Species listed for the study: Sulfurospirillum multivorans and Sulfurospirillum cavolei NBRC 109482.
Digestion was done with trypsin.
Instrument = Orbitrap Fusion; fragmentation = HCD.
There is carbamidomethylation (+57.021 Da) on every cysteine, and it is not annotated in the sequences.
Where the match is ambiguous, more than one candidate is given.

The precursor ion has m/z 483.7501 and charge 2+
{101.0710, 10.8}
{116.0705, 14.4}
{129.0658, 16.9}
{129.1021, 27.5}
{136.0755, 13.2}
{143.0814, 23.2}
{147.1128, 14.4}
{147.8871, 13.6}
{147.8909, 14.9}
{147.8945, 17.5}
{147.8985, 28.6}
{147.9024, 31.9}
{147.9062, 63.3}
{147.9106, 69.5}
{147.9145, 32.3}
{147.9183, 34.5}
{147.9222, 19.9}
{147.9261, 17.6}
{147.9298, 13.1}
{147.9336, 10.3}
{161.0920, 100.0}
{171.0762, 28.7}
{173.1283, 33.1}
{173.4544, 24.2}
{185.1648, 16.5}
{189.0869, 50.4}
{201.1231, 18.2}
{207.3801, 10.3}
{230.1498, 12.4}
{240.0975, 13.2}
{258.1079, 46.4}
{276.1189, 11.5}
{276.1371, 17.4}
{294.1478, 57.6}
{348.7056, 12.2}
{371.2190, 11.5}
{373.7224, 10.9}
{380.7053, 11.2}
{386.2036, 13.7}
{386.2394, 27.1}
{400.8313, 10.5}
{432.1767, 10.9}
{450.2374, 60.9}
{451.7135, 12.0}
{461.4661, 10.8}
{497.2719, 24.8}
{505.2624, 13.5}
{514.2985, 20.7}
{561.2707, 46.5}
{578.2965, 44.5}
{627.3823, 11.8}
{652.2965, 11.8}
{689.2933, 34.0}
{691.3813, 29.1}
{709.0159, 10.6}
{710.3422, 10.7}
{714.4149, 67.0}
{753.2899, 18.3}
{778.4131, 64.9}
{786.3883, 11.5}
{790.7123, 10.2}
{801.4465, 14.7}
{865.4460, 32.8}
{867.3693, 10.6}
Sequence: TSSIQGVM[+15.9949]K
Chance of being right: 99%
Mods: oxidation on M8
Share of listed intensity explained: 51%
Cleavages seen: 7 of 8
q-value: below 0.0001
Source protein: UDP-glucose 6-dehydrogenase (ugd, A0AA86ANW5)
Residues: 315-323
Stretches of unproven order: G6-V7
Peak annotations: 101.0710 immonium Q | 129.1021 y1-H2O | 147.1128 y1 | 161.0920 a2 | 171.0762 b2-H2O | 189.0869 b2 | 230.1498 y2-CH4SO | 258.1079 b3-H2O | 276.1189 b3 | 276.1371 y2-H2O | 294.1478 y2 | 380.7053 y7-H2O(2+) | 386.2036 int SIQG | 386.2394 y4-CH4SO | 450.2374 y4 | 514.2985 y5-CH4SO | 561.2707 y5-NH3 | 578.2965 y5 | 627.3823 y6-CH4SO | 691.3813 y6 | 714.4149 y7-CH4SO | 778.4131 y7 | 801.4465 y8-CH4SO | 865.4460 y8